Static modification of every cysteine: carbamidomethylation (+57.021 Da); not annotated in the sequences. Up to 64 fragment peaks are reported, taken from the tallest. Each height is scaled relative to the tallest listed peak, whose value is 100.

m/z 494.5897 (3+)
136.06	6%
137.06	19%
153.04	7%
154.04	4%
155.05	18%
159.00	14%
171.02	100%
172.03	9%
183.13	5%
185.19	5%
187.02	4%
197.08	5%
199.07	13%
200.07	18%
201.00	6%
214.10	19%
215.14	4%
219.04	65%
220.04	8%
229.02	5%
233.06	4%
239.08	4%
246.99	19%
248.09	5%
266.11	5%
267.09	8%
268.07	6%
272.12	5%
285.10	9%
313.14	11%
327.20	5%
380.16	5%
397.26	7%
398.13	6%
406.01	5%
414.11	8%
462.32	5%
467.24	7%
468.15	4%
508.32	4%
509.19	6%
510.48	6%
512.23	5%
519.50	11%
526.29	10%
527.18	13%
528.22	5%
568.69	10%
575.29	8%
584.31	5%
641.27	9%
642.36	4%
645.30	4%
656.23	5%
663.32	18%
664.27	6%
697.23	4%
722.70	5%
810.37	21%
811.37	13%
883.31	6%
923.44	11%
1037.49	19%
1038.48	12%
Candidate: DMVVNLFHELEK(+8)
Assignment confidence: near certain
Mods: a heavy SILAC label on K12 | Elemental formula: C60[13C]6H104N14[15N]2O20S | Calculated mass: 1480.7475 Da | Explained intensity: 45% | Bond coverage: 9 of 11 | Protein match: Tuftelin-interacting protein 11 (TFIP11, Q9UBB9) | Location: 347-358 | Species: Homo sapiens | Measured neutral mass: 1480.747 Da | Stretches of unproven order: D1-M2, L10-E11
Explained peaks: 137.06 is y1-H2O | 155.05 is y1 | 199.07 is y3++ | 219.04 is a2 | 229.02 is b2-H2O | 246.99 is b2 | 266.11 is y2-H2O | 267.09 is y2-NH3 | 380.16 is y3-NH3 | 397.26 is y3 | 462.32 is y7++ | 508.32 is y4-H2O | 509.19 is y4-NH3 | 519.50 is y8++ | 526.29 is y4 | 568.69 is y9++ | 645.30 is y5-H2O | 663.32 is y5 | 810.37 is y6 | 811.37 is y6 M+1 | 923.44 is y7 | 1037.49 is y8 | 1038.48 is y8 M+1

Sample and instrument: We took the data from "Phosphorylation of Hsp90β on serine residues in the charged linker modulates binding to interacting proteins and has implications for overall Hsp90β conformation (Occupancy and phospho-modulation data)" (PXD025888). The sample derives from Homo sapiens. The measurements were made on Orbitrap Fusion. Fragment tolerance: 0.5 m/z.